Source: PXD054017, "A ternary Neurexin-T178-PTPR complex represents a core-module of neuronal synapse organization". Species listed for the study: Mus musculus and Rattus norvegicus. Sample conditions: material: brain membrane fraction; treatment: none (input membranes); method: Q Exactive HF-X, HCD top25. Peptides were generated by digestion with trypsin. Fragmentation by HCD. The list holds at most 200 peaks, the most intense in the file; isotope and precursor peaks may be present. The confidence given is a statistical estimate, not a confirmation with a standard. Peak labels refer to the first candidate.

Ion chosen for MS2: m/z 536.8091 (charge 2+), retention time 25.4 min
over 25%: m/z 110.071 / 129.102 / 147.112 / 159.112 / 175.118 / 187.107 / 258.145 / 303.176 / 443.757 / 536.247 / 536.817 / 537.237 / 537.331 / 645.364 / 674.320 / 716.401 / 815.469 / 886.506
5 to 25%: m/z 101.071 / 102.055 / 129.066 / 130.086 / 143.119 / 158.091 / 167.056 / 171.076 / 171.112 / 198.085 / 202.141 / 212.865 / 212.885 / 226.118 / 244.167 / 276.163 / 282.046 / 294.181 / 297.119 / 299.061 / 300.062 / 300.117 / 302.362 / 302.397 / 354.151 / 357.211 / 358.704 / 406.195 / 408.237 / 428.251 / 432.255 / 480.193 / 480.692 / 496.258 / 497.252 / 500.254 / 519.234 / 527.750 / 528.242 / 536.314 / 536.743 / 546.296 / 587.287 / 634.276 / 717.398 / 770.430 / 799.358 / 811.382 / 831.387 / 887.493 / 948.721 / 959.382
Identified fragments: 175.118: y1; 303.176: y2; 546.296: y4; 645.364: y5; 716.401: y6; 358.704: y6(2+); 815.469: y7; 408.237: y7(2+); 886.506: y8; 443.757: y8(2+); 187.107: b2; 258.145: b3; 357.211: b4; 428.251: b5; 770.430: b8; 158.091: y1-NH3; 159.112: a2; 143.119: internal VA-CO; 171.112: internal VA; 101.071: Q immonium; 717.398: y6+i
Candidates, best first:
1) SVAVAVKDQR (0.99)
PTMs: none
Theoretical neutral mass: 1071.6037 Da
Matched intensity: 45%
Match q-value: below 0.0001